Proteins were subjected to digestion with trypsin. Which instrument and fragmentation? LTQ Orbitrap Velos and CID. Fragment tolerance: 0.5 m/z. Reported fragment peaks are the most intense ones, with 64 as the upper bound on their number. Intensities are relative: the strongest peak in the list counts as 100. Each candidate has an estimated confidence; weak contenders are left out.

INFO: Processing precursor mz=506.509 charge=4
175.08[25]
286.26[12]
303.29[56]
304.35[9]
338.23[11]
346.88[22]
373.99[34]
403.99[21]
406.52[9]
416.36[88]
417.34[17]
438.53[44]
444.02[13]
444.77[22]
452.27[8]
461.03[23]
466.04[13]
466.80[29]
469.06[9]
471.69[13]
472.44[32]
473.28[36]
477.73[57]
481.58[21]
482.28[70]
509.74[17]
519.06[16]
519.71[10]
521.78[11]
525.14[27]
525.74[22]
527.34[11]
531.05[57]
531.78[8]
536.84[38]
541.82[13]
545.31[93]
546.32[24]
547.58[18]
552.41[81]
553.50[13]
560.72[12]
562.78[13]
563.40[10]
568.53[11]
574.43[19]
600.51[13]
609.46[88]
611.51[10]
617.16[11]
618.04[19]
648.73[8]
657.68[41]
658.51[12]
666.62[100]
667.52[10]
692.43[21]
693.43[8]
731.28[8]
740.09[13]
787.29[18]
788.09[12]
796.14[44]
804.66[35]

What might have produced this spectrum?
[iTRAQ8plex]-RIGDELDNNM[Oxidation]ELQR 99%

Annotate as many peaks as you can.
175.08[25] y1
286.26[12] ?
303.29[56] y2
304.35[9] ?
338.23[11] ?
346.88[22] y5++
373.99[34] b4++
403.99[21] ?
406.52[9] ?
416.36[88] y3
417.34[17] y3 iso1
438.53[44] b5++
444.02[13] ?
444.77[22] ?
452.27[8] ?
461.03[23] ?
466.04[13] ?
466.80[29] ?
469.06[9] ?
471.69[13] ?
472.44[32] ?
473.28[36] ?
477.73[57] ?
481.58[21] ?
482.28[70] ?
509.74[17] ?
519.06[16] ?
519.71[10] ?
521.78[11] ?
525.14[27] ?
525.74[22] ?
527.34[11] y4-H2O
531.05[57] ?
531.78[8] ?
536.84[38] ?
541.82[13] ?
545.31[93] y4
546.32[24] ?
547.58[18] ?
552.41[81] b7++
553.50[13] ?
560.72[12] ?
562.78[13] ?
563.40[10] ?
568.53[11] ?
574.43[19] b2
600.51[13] ?
609.46[88] b8++
611.51[10] ?
617.16[11] ?
618.04[19] ?
648.73[8] ?
657.68[41] ?
658.51[12] ?
666.62[100] b9++
667.52[10] ?
692.43[21] y5
693.43[8] y5 iso1
731.28[8] ?
740.09[13] b10++
787.29[18] ?
788.09[12] ?
796.14[44] ?
804.66[35] b11++

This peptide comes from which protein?
Apoptosis regulator BAX (rCG_54570, A6JB36, Rattus norvegicus), residues 65 to 78; it is shared, with other genes numbering 1.